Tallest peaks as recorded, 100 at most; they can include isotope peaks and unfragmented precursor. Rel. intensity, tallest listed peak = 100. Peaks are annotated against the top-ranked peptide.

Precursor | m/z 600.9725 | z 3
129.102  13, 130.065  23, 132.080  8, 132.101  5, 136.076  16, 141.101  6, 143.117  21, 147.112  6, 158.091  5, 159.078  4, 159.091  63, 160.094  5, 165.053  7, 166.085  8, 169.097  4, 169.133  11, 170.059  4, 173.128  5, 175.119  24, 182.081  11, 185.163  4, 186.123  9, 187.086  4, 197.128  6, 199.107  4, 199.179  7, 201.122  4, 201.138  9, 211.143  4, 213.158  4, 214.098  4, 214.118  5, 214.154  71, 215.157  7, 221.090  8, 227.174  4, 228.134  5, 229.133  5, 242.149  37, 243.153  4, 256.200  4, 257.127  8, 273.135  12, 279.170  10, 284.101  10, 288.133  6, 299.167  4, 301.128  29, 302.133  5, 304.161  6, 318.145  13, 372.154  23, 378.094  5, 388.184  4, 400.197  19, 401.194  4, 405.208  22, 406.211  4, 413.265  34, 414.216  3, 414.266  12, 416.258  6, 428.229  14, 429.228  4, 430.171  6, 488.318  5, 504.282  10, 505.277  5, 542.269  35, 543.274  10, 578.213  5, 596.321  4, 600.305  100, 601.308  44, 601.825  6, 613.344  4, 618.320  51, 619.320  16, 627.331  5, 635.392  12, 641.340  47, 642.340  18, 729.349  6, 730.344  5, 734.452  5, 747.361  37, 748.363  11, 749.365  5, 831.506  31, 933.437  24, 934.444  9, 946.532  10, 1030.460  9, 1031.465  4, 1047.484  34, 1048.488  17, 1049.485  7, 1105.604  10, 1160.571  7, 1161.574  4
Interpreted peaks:
y1-NH3	158.091
immonium W	159.091
immonium W isotope	160.094
int. VT-CO	173.128
y1	175.119
int. VI-CO	185.163
int. NV-CO	186.123
int. VT	201.122
int. VI	213.158
int. NV	214.118
a2	214.154
a2 isotope	215.157
int. IN	228.134
b2	242.149
b2 isotope	243.153
int. WN-CO	273.135
int. WN	301.128
int. WN isotope	302.133
y2	304.161
y3-NH3	388.184
int. WNV	400.197
y3	405.208
y3 isotope	406.211
b3	428.229
b3 isotope	429.228
int. NWE	430.171
y4	504.282
b4	542.269
b4 isotope	543.274
a5	613.344
y5	618.320
y5 isotope	619.320
b5	641.340
b5 isotope	642.340
y6-H2O	729.349
y6	747.361
y6 isotope	748.363
y6 2nd isotope	749.365
y7	933.437
y7 isotope	934.444
y8-NH3	1030.460
y8-NH3 isotope	1031.465
y8	1047.484
y8 isotope	1048.488
y8 2nd isotope	1049.485
y9	1160.571
y9 isotope	1161.574
Peptide call: [Carbamidomethyl]-AIWNVINWENVTER (75%)

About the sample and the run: The sample: material: liver. The proteins were cleaved with trypsin. These are HCD spectra.